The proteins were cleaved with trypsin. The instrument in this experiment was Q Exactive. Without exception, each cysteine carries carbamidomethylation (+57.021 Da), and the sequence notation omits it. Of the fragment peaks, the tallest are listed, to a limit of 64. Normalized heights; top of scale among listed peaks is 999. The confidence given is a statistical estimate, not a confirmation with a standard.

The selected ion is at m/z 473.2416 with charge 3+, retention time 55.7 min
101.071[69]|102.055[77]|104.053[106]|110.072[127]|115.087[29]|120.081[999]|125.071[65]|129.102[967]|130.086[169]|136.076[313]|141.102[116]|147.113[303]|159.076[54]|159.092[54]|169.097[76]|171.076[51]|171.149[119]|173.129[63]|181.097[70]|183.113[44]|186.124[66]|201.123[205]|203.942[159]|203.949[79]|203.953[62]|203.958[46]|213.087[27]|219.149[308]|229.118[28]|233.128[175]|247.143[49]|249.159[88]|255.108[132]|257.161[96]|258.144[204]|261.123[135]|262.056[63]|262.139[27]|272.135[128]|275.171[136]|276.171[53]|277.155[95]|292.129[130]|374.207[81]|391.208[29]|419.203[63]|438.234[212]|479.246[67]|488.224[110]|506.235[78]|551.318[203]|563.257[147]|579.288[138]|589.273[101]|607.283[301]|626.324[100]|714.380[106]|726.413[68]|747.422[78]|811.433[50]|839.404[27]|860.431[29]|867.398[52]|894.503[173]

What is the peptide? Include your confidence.
DRFSTPYLYQK
Assignment confidence: very high

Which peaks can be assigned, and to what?
immonium F = 120.08, y1-H2O = 129.10, immonium Y = 136.08, y1 = 147.11, b5 = 607.28, y3 = 438.23, y2-NH3 = 258.14, y4 = 551.32, PY-CO internal = 233.13, y1-NH3 = 130.09, a5 = 579.29, y2 = 275.17, PY internal = 261.12, b2-NH3 = 255.11, YQ internal = 292.13, b2 = 272.14, b4-H2O = 488.22, y5 = 714.38, b5-H2O = 589.27, y2-H2O = 257.16, YL internal = 277.16, YL-CO internal = 249.16, PYL internal = 374.21, b4 = 506.24, immonium Q = 101.07, b3 = 419.20, b7 = 867.40, y6 = 811.43, a3 = 391.21, a7 = 839.40

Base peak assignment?
The ion immonium F gives the peak at m/z 120.081; it corresponds to the immonium ion of phenylalanine.

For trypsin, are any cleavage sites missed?
The number of missed sites is 1: after R2.